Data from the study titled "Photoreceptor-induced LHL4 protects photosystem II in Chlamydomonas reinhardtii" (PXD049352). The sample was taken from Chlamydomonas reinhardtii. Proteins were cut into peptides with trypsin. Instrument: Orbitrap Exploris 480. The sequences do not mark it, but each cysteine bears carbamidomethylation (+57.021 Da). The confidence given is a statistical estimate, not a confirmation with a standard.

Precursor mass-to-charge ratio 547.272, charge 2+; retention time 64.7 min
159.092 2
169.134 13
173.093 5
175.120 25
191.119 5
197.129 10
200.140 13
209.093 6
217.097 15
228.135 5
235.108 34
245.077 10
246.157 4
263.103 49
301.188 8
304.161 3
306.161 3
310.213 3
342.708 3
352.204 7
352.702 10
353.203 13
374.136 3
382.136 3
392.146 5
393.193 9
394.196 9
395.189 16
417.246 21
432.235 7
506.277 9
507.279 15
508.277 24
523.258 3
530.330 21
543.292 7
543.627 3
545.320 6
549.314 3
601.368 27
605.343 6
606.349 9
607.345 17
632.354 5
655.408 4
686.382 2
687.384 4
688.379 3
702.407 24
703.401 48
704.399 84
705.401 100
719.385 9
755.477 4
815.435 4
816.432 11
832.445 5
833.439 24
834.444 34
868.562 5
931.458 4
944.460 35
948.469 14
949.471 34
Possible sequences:
1. FDEPVLSMR, 0.95
Modifications: none
Chemical formula: C48H76N12O15S
Bonds covered: 7 of 8
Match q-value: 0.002
Protein: Photosystem II CP43 reaction center protein (psbC, P10898)
Residues: 450-458
Protein's organism: Chlamydomonas reinhardtii
Observed mass: 1092.529 Da
Order not shown by the fragments: F1-D2
Explained peaks: 175.120 y1, 235.108 a2, 263.103 b2, 306.161 y2, 374.136 b3-H2O, 392.146 b3, 393.193 y3, 506.277 y4, 605.343 y5